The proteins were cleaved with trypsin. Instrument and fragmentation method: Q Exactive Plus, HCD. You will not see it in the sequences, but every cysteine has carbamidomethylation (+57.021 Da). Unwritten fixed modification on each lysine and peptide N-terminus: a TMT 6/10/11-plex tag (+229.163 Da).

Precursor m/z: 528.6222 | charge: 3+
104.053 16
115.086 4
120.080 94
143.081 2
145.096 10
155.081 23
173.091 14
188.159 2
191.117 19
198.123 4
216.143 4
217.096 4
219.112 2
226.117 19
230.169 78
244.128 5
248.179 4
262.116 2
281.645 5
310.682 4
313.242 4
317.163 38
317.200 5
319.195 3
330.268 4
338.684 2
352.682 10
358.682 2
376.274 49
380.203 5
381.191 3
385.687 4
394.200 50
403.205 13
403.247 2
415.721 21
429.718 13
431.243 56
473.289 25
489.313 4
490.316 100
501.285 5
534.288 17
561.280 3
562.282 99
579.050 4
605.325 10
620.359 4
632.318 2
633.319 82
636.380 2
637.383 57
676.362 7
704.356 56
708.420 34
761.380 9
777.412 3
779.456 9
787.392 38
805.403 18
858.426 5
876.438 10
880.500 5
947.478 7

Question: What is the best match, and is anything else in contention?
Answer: SNMAATAAFNK
Confidence: 99%

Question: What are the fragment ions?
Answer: 104.05 imm(M); 115.09 internal AA-CO; 120.08 imm(F); 143.08 internal AA; 145.10 internal AT-CO; 155.08 internal AT-H2O; 173.09 internal AT; 191.12 internal AF-CO; 219.11 internal AF; 226.12 internal AAT-H2O; 230.17 intact tag; 244.13 internal AAT; 262.12 internal FN; 310.68 y3-NH3 2+; 317.20 b1; 319.20 y3 2+; 376.27 y1; 403.25 a2; 431.24 b2; 473.29 y2-NH3; 490.32 y2; 534.29 a3; 562.28 b3; 605.33 a4; 620.36 y3-NH3; 633.32 b4; 637.38 y3; 676.36 a5; 704.36 b5; 708.42 y4; 777.41 a6; 779.46 y5; 787.39 b6-H2O; 805.40 b6; 858.43 b7-H2O; 876.44 b7; 880.50 y6; 947.48 b8

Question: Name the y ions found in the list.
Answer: y1, y2, y3, y4, y5 and y6.